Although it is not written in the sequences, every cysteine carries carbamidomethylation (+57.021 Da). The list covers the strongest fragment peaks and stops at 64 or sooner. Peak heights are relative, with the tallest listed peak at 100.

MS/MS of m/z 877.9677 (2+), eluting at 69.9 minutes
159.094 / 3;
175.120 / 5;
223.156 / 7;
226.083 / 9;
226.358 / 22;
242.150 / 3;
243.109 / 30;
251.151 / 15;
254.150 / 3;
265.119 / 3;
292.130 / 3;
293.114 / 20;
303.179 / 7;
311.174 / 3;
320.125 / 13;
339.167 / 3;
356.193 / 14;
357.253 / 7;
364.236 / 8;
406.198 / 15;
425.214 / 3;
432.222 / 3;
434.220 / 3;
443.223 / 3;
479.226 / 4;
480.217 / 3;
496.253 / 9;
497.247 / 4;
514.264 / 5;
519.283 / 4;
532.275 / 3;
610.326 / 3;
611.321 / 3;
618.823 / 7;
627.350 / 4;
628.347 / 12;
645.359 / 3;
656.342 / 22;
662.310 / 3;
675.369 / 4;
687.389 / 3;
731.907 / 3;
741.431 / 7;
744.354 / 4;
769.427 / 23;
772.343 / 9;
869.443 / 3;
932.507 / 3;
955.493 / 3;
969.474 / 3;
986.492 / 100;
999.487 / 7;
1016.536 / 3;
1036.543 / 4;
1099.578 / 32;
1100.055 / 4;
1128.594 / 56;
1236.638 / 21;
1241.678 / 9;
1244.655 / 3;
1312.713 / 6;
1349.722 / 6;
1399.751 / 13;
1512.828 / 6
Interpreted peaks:
ion	m/z
y3 +PLK	357.253
y6 +CGL	687.389
y10	1128.594
y11 +L	1241.678
y12 +A	1312.713
y13 +S	1399.751
y14 +L	1512.828
b2 +NQ	243.109
b3 +L	356.193
b4 +S	443.223
b5 +A	514.264
b6 +L	627.350
b2-NH3	226.083
b3-NH3	339.167
b4-H2O	425.214
b5-H2O	496.253
b6-NH3	610.326
Putative peptide: NQLSALPACLCGLPLK
Est. probability: 90%
Modifications: only the fixed ones | Error: -0.6 ppm | Intensity explained: 29% | Bonds covered: 7 of 15 | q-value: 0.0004 | Protein's organism: Homo sapiens | Observed mass: 1753.921 Da

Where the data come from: Sample species: Homo sapiens. Sample details: strain: MCF7; material: cells; extract: pan-14-3-3 immunoprecipitation. Protein digestion was performed with trypsin. Acquired on Orbitrap Exploris 480 with HCD.